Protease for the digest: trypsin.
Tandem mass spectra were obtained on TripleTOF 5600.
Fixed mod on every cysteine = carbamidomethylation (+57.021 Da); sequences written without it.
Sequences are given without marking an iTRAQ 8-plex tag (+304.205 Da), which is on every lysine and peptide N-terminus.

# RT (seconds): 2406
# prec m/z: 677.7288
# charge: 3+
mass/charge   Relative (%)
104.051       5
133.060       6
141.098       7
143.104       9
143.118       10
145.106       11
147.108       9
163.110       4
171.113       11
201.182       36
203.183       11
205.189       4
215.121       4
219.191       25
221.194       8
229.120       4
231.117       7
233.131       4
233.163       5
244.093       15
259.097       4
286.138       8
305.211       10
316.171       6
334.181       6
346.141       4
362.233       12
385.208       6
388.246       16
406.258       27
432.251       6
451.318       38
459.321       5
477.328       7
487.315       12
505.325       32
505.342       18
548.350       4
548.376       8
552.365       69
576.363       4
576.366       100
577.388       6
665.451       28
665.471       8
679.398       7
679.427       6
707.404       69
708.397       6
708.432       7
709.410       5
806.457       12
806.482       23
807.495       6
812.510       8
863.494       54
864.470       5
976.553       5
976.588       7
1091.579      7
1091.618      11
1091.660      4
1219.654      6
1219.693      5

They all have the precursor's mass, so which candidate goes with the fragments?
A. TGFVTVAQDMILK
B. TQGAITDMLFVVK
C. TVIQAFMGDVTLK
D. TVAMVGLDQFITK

The answer is D.

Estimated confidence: very high, 99%
Peak annotations: 451.318 (y1+), 552.365 (y2+), 665.451 (y3+), 812.510 (y4+), 406.258 (b1+), 505.325 (b2+), 576.366 (b3+), 707.404 (b4+), 806.482 (b5+), 863.494 (b6+), 976.588 (b7+), 1091.618 (b8+), 1219.654 (b9+), 487.315 (b2-H2O+), 477.328 (a2+), 548.376 (a3+), 143.118 (int VA-CO), 171.113 (int VA), 229.120 (int LD), 231.117 (int MV), 244.093 (int DQ), 286.138 (int GLD), 385.208 (int VGLD), 104.051 (immonium M), 305.211 (intact tag)